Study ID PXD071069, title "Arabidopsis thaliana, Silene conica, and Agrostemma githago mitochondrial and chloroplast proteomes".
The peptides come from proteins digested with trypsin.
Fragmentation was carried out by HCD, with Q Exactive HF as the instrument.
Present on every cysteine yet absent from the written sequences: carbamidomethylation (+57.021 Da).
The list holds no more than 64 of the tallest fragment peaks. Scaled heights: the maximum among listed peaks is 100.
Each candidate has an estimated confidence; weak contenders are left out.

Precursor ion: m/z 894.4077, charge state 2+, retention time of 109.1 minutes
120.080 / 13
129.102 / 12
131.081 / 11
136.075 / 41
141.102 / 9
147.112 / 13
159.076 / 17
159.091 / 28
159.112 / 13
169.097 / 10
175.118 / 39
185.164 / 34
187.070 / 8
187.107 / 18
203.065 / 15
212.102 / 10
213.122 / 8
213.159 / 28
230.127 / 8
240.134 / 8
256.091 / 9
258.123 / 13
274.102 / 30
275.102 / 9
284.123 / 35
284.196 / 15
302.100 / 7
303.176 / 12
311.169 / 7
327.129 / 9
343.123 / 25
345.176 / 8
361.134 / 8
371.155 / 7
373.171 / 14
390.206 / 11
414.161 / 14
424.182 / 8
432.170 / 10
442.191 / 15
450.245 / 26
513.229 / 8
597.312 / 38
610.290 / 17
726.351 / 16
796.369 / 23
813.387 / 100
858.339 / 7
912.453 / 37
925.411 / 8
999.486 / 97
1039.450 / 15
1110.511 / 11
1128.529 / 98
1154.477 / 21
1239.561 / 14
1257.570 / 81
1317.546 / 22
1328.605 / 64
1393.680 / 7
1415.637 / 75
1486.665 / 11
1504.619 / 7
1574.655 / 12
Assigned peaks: y1 +R = 175.118, y2 +Q = 303.176, y3 +F = 450.245, y4 +F = 597.312, y5 +E = 726.351, y6 +S = 813.387, y7 +V = 912.453, y8 +S = 999.486, y9 +E = 1128.529, y10 +E = 1257.570, y11 +A = 1328.605, y12 +S = 1415.637, y13 +A = 1486.665, b2 +VS = 187.107, b4 +DA = 373.171, y9-H2O = 1110.511, y10-H2O = 1239.561, b2-H2O = 169.097, b3-H2O = 284.123, b5-H2O = 442.191, b6-H2O = 513.229, b9-H2O = 858.339, a2 = 159.112, a4 = 345.176, int. AS-CO = 131.081, int. AS = 159.076, int. DA = 187.070, int. SD = 203.065, int. SDA-H2O = 256.091, int. SDA = 274.102, int. SDAS = 361.134, int. EFF = 424.182, Imm-F = 120.080
Candidate sequences:
#1 VSDASAEESVSEFFQR (confidence 99%)
Explained intensity: 68% | Cleavages seen: 14 of 15 | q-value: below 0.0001 | Order taken from the database: V1-S2